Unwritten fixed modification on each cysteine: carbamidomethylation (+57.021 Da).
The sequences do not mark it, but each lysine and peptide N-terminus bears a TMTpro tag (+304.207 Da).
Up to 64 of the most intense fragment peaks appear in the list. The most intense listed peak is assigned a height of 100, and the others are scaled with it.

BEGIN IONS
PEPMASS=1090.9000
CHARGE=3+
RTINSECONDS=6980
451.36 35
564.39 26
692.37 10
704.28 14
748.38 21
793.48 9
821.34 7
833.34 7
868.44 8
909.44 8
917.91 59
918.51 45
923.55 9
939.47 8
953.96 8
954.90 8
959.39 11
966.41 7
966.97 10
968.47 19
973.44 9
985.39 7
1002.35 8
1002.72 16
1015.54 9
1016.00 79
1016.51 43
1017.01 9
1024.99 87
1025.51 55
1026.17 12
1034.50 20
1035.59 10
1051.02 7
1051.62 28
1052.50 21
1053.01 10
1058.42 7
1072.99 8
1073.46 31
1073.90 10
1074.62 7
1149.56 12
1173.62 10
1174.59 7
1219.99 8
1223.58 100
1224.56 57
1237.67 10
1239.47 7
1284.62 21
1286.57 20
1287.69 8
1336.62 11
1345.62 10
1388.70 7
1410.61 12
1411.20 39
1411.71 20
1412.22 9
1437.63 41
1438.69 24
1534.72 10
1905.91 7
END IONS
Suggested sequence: GEGEAPQSLLTM(ox)EEIQSVEETQIK, 0.90
Theoretical neutral mass: 3269.6834 Da
Share of listed intensity explained: 24%
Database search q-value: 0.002
From protein: Beta-adrenergic receptor kinase 1 (GRK2, P25098)
Protein positions: 592-615
Protein's organism: Homo sapiens
Order not shown by the fragments: G1-A5, P6-Q7, S8-L9, T11-M12, E13-I15, S17-V18
Explained peaks: {"y1": 451.36, "y6": 1051.62, "y2": 564.39, "b5": 748.38, "y6 M+1": 1052.50, "b10": 1286.57, "y6-NH3": 1034.50, "b23++": 1410.61, "y17++": 1149.56, "b9": 1173.62, "y6-NH3 M+1": 1035.59, "b12": 1534.72, "b22-H2O++ or b22-NH3++": 1345.62, "y3": 692.37, "y8": 1237.67, "y4": 793.48, "b7": 973.44, "b15++": 953.96, "b10 M+1": 1287.69, "b20++": 1239.47, "b9 M+1": 1174.59, "b15": 1905.91}

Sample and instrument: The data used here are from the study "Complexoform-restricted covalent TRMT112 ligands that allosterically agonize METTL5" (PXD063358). The sample comes from Homo sapiens. Recorded for this sample: strain: Ramos; material: cells; extract: streptavidin enrichment of probe-labelled proteins (protein-directed ABPP); method: TMT multiplex, MS3, Orbitrap; multiplexed conditions: DMSO or competitors FWG-1A, FWG-1B, FWG-2A, FWG-2B (50 µM, 3 h) followed by alkyne probes FWG-3A, FWG-3B, FWG-4A, FWG-4B (10 µM, 1 h); fraction: 04. Proteins were cut into peptides with trypsin. Fragmentation method: CID. Expect fragment mass errors of up to 0.5 m/z.